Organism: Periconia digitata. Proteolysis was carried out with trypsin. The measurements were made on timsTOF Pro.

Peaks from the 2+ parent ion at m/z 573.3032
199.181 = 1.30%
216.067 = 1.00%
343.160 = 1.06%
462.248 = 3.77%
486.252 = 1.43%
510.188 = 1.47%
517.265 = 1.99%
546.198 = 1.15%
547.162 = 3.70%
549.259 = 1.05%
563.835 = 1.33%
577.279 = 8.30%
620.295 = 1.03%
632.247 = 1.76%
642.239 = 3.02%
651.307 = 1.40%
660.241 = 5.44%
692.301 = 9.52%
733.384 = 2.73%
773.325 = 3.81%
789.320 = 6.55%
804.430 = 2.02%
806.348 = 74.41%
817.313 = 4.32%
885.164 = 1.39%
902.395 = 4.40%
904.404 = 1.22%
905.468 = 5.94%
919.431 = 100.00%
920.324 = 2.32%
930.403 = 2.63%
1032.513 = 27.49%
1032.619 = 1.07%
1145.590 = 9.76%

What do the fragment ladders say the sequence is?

Precursor record: m/z 573.3032 | charge 2+ | neutral mass 1144.592 Da.

Stepping through the y ions from the C-terminus, beginning from water plus a proton (19.018):
y(n) 462.248: +443.230 = a stretch of undetermined residues
y(n) 577.279: +115.031 = D
y(n) 692.301: +115.022 = D
y(n) 806.348: +114.047 = N
y(n) 919.431: +113.083 = L/I
y(n) 1032.513: +113.082 = L/I
Last y -> MH+ (whole peptide): 113.09 = L/I

The steps fix LLLNDD(443.230 Da), where a mass stands for residues that they leave open. L is written for L/I.

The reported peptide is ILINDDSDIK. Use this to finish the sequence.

Gap 443.230 -> SDIK (443.238)
The whole peptide comes to 1144.598 Da, against 1144.592 measured.

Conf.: high
Peak labels: a2 = 199.181, int(IND) = 343.160, y4 = 462.248, y5 = 577.279, y6 = 692.301, y7-NH3 = 789.320, y7 = 806.348, y8 = 919.431, y9 = 1032.513, prec = 1145.590